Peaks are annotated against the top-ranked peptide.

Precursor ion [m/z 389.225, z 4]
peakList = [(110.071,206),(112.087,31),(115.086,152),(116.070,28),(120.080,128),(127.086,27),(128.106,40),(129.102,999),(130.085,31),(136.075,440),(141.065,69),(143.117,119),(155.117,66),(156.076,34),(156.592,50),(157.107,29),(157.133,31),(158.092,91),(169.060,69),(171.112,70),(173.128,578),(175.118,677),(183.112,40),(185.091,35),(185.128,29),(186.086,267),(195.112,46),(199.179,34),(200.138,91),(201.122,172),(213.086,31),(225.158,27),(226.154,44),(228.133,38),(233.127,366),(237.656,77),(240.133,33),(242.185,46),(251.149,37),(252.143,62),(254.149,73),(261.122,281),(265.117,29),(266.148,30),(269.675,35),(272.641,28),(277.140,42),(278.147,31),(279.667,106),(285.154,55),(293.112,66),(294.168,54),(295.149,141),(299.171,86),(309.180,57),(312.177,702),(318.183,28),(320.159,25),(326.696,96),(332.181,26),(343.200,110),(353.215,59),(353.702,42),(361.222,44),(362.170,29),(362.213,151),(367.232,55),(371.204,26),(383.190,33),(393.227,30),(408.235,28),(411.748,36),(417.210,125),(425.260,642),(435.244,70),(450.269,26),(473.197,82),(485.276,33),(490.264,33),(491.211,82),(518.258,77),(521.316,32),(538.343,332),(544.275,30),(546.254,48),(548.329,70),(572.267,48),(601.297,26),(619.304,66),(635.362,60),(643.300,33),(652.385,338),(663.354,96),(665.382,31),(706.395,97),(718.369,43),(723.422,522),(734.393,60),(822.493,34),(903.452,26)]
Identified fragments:
110.071: Imm-H
112.087: Imm-R-NH3
136.075: Imm-Y
143.117: int. VA-CO
156.592: y2++
157.107: y1-H2O
158.092: y1-NH3
171.112: int. VA
173.128: int. TV-CO
175.118: y1
183.112: int. TV-H2O
186.086: int. AN
200.138: int. NL-CO
201.122: int. TV
225.158: b2-NH3
226.154: int. KP
228.133: int. NL
233.127: int. PY-CO
242.185: b2
251.149: int. IH
261.122: int. PY
265.117: int. YE-CO
269.675: y4++
285.154: int. VAN
293.112: int. YE
294.168: y2-H2O
295.149: y2-NH3
299.171: int. ANL
312.177: y2
318.183: y5-NH3++
326.696: y5++
353.702: y6-NH3++
362.213: y6++
408.235: y3-NH3
411.748: y7++
425.260: y3
485.276: b4-NH3
491.211: int. PYET
518.258: int. KPYE
521.316: y4-NH3
538.343: y4
635.362: y5-NH3
652.385: y5
706.395: y6-NH3
723.422: y6
822.493: y7
Top hit: LKPYETVANLIHR
Posterior probability: 0.98
Modifications: none
Share of listed intensity explained: 67%
Source protein: Annexin (PHATR_44109, B5Y5D4)
Residues: 256-268
Taxon: Phaeodactylum tricornutum
Residues the ladder does not order: L1-K2, P3-T6

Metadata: The biological source of the sample is Phaeodactylum tricornutum. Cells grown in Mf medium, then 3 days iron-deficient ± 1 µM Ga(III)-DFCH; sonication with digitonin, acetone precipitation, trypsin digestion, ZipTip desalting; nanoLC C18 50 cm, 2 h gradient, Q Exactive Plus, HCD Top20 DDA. Recorded for this sample: material: cells. Peptides were generated by digestion with trypsin. The mass spectrometer used for acquisition was Q Exactive Plus.